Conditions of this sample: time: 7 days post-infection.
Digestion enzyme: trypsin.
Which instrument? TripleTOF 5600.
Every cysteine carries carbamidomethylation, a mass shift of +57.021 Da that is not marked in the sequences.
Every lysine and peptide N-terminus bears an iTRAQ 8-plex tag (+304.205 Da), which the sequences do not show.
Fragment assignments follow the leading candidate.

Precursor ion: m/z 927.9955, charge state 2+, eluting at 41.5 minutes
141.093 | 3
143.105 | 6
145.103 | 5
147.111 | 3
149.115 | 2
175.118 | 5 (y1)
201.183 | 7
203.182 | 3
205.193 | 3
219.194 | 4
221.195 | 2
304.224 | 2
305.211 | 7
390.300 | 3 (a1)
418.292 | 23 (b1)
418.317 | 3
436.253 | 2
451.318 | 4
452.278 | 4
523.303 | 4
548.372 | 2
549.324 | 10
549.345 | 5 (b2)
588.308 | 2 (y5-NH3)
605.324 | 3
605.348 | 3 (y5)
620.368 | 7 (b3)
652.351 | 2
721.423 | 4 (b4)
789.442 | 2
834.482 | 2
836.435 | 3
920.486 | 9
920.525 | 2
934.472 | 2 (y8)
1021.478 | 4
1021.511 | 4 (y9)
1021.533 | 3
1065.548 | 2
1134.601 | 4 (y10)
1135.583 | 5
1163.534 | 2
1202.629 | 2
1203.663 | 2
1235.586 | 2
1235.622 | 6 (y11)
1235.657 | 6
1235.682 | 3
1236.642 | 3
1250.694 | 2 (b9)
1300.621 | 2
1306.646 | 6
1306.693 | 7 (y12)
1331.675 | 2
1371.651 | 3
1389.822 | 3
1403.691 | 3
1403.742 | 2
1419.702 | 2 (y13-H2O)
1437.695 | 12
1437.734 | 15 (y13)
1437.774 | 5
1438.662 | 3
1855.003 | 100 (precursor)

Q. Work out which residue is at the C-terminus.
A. It is arginine (R).

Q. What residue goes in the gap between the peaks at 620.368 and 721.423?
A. The spacing comes out at 101.055. That corresponds to threonine (T), residue mass 101.048.

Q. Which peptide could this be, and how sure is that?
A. LMATLSNTNPSFVR
Confidence in the match: firm

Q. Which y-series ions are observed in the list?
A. y1, y5, y8, y9, y10, y11, y12 and y13.

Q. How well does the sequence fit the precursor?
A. The error is -11.4 ppm relative to the theoretical m/z of 928.0061.

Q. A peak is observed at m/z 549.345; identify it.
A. The ion b2 gives the peak at m/z 549.345; it corresponds to the first 2 residues (LM), charge 1+.